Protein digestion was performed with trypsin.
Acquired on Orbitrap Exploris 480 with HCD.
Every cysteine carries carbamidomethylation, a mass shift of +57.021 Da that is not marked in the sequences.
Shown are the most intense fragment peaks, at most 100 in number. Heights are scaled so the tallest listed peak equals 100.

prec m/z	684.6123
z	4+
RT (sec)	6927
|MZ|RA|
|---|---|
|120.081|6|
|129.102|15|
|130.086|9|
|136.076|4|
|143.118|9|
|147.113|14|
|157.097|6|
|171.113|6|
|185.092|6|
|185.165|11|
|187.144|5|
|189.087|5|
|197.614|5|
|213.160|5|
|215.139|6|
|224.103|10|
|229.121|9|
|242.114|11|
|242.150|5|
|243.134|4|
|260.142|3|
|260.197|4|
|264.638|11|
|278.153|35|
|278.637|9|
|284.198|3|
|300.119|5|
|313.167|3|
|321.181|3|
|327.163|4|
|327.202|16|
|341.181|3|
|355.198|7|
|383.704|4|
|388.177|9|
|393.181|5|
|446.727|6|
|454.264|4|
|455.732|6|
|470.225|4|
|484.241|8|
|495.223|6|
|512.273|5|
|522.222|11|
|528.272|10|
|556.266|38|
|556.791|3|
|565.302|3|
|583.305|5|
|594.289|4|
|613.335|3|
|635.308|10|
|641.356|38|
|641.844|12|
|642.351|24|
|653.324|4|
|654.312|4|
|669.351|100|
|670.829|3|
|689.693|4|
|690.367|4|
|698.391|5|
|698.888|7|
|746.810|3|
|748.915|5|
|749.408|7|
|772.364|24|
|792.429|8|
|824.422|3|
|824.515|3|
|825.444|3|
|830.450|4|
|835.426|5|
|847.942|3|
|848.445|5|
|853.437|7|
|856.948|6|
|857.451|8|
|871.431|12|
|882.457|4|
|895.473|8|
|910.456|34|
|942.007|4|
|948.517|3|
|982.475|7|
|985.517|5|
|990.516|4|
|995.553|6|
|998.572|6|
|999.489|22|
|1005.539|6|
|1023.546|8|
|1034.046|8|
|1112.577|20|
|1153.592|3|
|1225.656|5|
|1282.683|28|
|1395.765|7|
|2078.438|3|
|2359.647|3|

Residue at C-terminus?
It is lysine (K).

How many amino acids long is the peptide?
It contains 25 residues.

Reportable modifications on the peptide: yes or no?
The answer is no.

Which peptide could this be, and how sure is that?
#1 ARCPALPSGIESTLGLLQVHIEDMK, probability 0.99

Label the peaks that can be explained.
129.10 y1-H2O
130.09 y1-NH3
143.12 GI-CO internal
147.11 y1
157.10 PS-CO internal
171.11 GI internal
185.09 PS internal
187.14 TL-CO internal
189.09 ST internal
215.14 TL internal
224.10 PSG-H2O internal
242.11 PSG internal
242.15 LQ internal
243.13 IE internal
260.14 y2-H2O
278.15 y2
278.64 b5++
284.20 LGL internal
355.20 LPSG internal
383.70 b7++
388.18 b3
393.18 y3
446.73 b9-H2O++
455.73 b9++
484.24 PSGIE internal
495.22 HIED internal
512.27 b10++
522.22 y4
528.27 a5
556.27 b5
556.79 y9++
613.34 y10++
635.31 y5
641.36 a6
641.84 y11++
669.35 b6
670.83 b13++
689.69 y19+++
698.39 y12++
698.89 y12++ isotope
748.92 y13++
772.36 y6
792.43 y14++
825.44 a8
835.43 b8-H2O
847.94 y15-H2O++
848.45 y15-NH3++
853.44 b8
856.95 y15++
857.45 y15++ isotope
871.43 y7
882.46 a9
910.46 b9
942.01 y17++
982.48 y8-NH3
985.52 y18++
999.49 y8
1005.54 b10-H2O
1023.55 b10
1034.05 y19++
1112.58 y9
1225.66 y10
1282.68 y11
1395.77 y12